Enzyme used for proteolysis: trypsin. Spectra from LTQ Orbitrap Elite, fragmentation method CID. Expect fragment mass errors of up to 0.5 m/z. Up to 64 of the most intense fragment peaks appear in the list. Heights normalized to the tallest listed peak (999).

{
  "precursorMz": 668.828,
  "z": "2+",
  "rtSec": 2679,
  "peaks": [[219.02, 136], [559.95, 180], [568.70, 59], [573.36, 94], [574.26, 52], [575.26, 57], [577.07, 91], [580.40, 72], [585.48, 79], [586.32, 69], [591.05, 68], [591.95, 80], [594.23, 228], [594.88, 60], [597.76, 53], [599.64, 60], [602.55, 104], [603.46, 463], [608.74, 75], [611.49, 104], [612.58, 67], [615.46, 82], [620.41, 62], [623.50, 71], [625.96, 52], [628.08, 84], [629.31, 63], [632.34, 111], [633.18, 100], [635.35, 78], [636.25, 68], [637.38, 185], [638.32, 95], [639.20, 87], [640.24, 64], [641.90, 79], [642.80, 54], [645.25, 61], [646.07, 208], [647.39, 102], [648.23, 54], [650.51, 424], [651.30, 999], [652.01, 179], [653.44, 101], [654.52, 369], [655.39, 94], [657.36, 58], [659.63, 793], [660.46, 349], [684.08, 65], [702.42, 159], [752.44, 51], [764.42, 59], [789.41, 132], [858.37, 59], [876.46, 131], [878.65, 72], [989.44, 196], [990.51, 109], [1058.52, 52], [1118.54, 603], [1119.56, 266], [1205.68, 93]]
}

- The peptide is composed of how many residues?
  12 residues in total.

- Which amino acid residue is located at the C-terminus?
  Residue: leucine or isoleucine (L/I).

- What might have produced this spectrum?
  LKDSEESSLESI
Reliability: 99%

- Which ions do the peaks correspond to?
  219.02: y2 | 559.95: b10^2 | 573.36: b5 | 603.46: b11^2 or y11-H2O^2 | 635.35: y6 | 659.63: precursor-H2O^2 | 702.42: b6 | 764.42: y7 | 789.41: b7 | 858.37: b8-H2O | 876.46: b8 | 989.44: b9 | 990.51: b9 13C | 1118.54: b10 | 1119.56: b10 13C | 1205.68: b11

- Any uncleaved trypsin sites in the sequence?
  1; cleavage was missed after K2.

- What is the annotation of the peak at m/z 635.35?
  m/z 635.35 is identified as y6, representing the last 6 residues (SSLESI), charge 1+.

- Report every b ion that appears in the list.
  b5, b6, b7, b8, b9, b10 and b11.

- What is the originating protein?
  DMT family transporter (KRQ00_002855, A0A9P4DAB5), residues 303 to 314; number of other genes with the same peptide: 5.